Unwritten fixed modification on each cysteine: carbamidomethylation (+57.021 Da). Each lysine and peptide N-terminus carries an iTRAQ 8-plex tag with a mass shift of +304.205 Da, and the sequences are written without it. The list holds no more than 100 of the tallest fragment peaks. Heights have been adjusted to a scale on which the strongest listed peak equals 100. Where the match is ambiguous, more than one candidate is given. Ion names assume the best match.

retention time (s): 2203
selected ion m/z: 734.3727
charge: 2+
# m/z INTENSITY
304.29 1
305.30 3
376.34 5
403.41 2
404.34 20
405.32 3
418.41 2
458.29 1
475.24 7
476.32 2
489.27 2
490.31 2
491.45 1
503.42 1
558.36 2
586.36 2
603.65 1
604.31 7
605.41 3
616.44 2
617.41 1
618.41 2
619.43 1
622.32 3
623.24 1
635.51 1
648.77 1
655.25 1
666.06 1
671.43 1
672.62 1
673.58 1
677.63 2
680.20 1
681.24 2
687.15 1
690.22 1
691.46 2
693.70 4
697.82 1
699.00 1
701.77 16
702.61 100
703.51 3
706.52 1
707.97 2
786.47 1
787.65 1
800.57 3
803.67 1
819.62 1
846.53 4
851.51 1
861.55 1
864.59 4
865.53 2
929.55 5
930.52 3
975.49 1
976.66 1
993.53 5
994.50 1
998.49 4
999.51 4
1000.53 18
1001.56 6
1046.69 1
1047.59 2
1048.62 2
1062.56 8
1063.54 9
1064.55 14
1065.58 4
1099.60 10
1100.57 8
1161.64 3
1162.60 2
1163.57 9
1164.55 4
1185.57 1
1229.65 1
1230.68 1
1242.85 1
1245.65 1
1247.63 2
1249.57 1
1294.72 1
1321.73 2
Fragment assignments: y4+ at 475.24; y9+ at 1064.55; b1+ +V at 404.34; b3+ +AM(ox) at 622.32; b5+ +LE at 864.59; a1+ at 376.34; b1+ isotope at 405.32; y4+ isotope at 476.32; b3+ isotope at 623.24; b5+ isotope at 865.53; y9+ isotope at 1065.58
Interpretation: VAM(ox)LEENGER
How sure: 99%
Other candidates: nothing close
Matched intensity: 17%
Bond coverage: 4 of 9
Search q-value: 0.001
From protein: NudC domain containing 3 (Nudcd3, A0A8I6A4I4)
Location: 228-237
Observed mass: 1466.731 Da

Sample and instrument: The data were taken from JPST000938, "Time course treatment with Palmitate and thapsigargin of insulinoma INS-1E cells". The sample analysed here came from Rattus rattus. Sample details: material: INS-1E insulinoma cells; strain: INS-1E. Protease: trypsin. The fragmentation method was CID, and the measurements were made on LTQ Orbitrap Velos. Fragment m/z values are accurate only to about 0.5.